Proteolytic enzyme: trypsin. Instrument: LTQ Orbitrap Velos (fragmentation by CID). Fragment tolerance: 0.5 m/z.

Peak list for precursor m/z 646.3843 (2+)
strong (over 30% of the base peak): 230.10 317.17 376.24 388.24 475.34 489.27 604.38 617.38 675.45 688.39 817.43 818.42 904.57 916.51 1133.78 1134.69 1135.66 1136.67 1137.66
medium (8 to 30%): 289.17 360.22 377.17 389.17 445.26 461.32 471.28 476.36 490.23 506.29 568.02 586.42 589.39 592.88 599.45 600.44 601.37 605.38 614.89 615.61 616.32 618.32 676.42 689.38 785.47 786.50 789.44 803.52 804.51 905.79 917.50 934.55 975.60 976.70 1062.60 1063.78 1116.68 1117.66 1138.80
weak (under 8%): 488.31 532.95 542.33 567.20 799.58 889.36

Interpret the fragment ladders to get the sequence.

The precursor, m/z 646.3843 with charge state 2+, has neutral mass 1290.754 Da.

Beginning at water plus a proton (19.018), read the y ions from the C-terminus:
y1 376.24: +357.22 = K(+229.16)
y2 475.34: +99.10 = V
y3 604.38: +129.04 = E
y4 675.45: +71.07 = A
y5 803.52: +128.07 = Q
y6 904.57: +101.05 = T
y7 975.60: +71.03 = A
MH+ minus the last y ion: 316.16 = S with the terminal +229.16

b series, reading in from the N-terminus, initial value a proton (1.007):
b1 317.17: +316.16 = S with the terminal +229.16
b2 388.24: +71.07 = A
b3 489.27: +101.03 = T
b4 617.38: +128.11 = Q
b5 688.39: +71.01 = A
b6 817.43: +129.04 = E
b7 916.51: +99.08 = V
Last b ion to whole peptide (MH+, less water): 357.24 = K(+229.16)

Spectrum assigned to [TMT6plex]-SATQAEVK[TMT6plex] (calc. 1290.755 Da).

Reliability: 0.99
Explained peaks: a1 (289.17), b1 (317.17), a2 (360.22), y1 (376.24), y1 M+1 (377.17), b2 (388.24), b2 M+1 (389.17), a3 (461.32), b3-H2O (471.28), y2 (475.34), y2 M+1 (476.36), y7++ (488.31), b3 (489.27), b3 M+1 (490.23), y3-H2O (586.42), a4 (589.39), y3 (604.38), y3 M+1 (605.38), b4 (617.38), b4 M+1 (618.32), y4 (675.45), y4 M+1 (676.42), b5 (688.39), b5 M+1 (689.38), y5-H2O (785.47), y5-NH3 (786.50), a6 (789.44), b6-H2O (799.58), y5 (803.52), y5 M+1 (804.51), b6 (817.43), b6 M+1 (818.42), y6 (904.57), b7 (916.51), b7 M+1 (917.50), y7 (975.60), y7 M+1 (976.70)